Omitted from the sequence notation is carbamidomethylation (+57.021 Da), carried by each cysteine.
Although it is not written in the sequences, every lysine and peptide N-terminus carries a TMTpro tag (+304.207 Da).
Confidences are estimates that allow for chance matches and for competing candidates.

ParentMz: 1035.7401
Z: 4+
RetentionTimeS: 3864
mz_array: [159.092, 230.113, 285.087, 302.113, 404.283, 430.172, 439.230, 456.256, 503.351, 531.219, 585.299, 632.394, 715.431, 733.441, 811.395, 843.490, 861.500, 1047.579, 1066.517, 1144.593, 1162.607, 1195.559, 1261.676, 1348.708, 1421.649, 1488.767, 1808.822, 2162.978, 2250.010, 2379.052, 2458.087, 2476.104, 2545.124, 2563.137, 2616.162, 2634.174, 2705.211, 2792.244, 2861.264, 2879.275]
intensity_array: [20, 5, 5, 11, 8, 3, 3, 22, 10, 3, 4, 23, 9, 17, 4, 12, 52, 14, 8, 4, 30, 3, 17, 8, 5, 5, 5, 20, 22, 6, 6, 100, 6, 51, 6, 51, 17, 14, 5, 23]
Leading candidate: VVETQWDVSSAASPESPQECARPEEPASPEEPPSR
How sure: very strong, 99%
Elemental formula: C169[13C]7H272N46[15N]2O65S | Explained intensity: 99% | Cleavages seen: 23 of 34 | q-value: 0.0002 | Source protein: Kelch repeat and BTB domain containing 11 (Kbtbd11, D4A5J1) | Residues: 80-114 | Observed mass: 4138.931 Da
Fragment matches: 456.26 y4 | 585.30 y5 +E | 811.40 y7 +PE | 1066.52 y10 +PAS | 1195.56 y11 +E | 1421.65 y13 +PE | 1808.82 y16 +CAR | 2162.98 y19 +PQE | 2250.01 y20 +S | 2379.05 y21 +E | 2476.10 y22 +P | 2563.14 y23 +S | 2634.17 y24 +A | 2705.21 y25 +A | 2792.24 y26 +S | 2879.28 y27 +S | 404.28 b1 +V | 503.35 b2 +V | 632.39 b3 +E | 733.44 b4 +T | 861.50 b5 +Q | 1047.58 b6 +W | 1162.61 b7 +D | 1261.68 b8 +V | 1348.71 b9 +S | 439.23 y4-NH3 | 2458.09 y22-H2O | 2545.12 y23-H2O | 2616.16 y24-H2O | 2861.26 y27-H2O | 715.43 b4-H2O | 843.49 b5-H2O | 1144.59 b7-H2O | 1488.77 b11-H2O | 230.11 TQ internal | 302.11 WD internal | 430.17 QWD internal | 531.22 TQWD internal | 159.09 imm W

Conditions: In terms of species, the sample is from Rattus norvegicus. The sample: material: hippocampus; time: young adult (8 weeks old at start); tmt mix: ethanol gavage and water gavage rats; fraction: 11. The digesting enzyme was trypsin. Note that the instrument was Q Exactive HF.